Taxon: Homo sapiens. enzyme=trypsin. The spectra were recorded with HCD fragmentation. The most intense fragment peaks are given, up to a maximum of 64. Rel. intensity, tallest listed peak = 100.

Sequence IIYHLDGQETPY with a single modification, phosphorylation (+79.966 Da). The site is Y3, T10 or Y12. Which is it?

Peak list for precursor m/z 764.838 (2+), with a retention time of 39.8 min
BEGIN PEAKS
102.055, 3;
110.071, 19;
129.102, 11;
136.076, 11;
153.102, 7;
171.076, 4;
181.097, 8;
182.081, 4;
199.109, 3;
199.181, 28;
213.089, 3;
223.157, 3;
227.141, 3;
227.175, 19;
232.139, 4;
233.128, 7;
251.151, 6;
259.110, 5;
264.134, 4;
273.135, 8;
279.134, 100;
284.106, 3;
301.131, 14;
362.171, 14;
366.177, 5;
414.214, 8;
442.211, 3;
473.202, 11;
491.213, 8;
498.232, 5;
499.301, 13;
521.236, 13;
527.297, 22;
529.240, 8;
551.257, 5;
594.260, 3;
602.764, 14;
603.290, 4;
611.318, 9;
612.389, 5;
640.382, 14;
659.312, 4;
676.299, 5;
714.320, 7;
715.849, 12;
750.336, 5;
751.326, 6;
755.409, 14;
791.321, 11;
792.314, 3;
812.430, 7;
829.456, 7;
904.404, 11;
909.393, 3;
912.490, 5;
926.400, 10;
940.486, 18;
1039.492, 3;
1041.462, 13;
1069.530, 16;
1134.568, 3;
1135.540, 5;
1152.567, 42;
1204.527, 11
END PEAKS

T10 fits y1 at 182.081 and y2 at 279.134; the alternative, Y12, fails to. Fits T10, not Y3: b4 at 527.297, b8 at 940.486 and b9 at 1069.530. T10 carries the modification: IIYHLDGQET(ph)PY.

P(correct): 99%
Fragment annotation: 102.06 -> Imm-E | 110.07 -> Imm-H | 136.08 -> Imm-Y | 182.08 -> y1 | 199.18 -> a2 | 223.16 -> internal HL-CO | 227.18 -> b2 | 251.15 -> internal HL | 273.14 -> internal YH-CO | 279.13 -> y2 | 301.13 -> internal YH | 362.17 -> y3-H3PO4 | 366.18 -> internal HLD | 414.21 -> internal IYH | 491.21 -> y4-H3PO4 | 499.30 -> a4 | 521.24 -> y9-H3PO4^2+ | 527.30 -> b4 | 529.24 -> internal YHLD | 602.76 -> y10-H3PO4^2+ | 612.39 -> a5 | 640.38 -> b5 | 659.31 -> y11-H3PO4^2+ | 676.30 -> y6-H3PO4 | 715.85 -> parent-H3PO4^2+ | 755.41 -> b6 | 791.32 -> y7-H3PO4 | 812.43 -> b7 | 904.40 -> y8-H3PO4 | 912.49 -> a8 | 940.49 -> b8 | 1041.46 -> y9-H3PO4 | 1069.53 -> b9 | 1152.57 -> b10-H3PO4 | 1204.53 -> y10-H3PO4